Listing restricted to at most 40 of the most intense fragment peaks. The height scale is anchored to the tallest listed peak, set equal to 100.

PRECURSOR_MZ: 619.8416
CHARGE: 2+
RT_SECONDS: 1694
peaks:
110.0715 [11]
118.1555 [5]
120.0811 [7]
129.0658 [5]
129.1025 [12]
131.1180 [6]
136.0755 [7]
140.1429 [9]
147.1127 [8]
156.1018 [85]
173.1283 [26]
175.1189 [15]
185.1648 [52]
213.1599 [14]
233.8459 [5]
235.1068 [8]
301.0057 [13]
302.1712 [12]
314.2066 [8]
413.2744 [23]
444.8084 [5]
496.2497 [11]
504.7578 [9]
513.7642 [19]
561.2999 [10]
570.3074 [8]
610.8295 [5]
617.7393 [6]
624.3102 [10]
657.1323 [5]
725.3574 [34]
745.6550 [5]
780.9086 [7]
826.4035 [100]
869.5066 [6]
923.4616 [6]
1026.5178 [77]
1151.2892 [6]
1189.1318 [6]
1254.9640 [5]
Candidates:
1) VLK[+72.0211]TTQSSFR	90%
PTMs: lactylation on K3
Calculated mass: 1237.6667 Da
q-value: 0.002
Fragment matches: immonium F = 120.0811, y1 = 175.1189, a2 = 185.1648, b2 = 213.1599, internal SF = 235.1068, internal K[+72.0211]T = 302.1712, internal LK[+72.0211] = 314.2066, b3 = 413.2744, y4 = 496.2497, y8-H2O 2+ = 504.7578, y8 2+ = 513.7642, y9-H2O 2+ = 561.2999, y9 2+ = 570.3074, p-H2O 2+ = 610.8295, y5 = 624.3102, y6 = 725.3574, y7 = 826.4035, y8 = 1026.5178

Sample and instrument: organism=Frankliniella sp. BIOUG14947-G11. Sample details: material: whole insect; extract: anti-lactyllysine immunoaffinity enrichment. Protease for the digest: trypsin. Fragmentation: HCD; instrument: Q Exactive HF.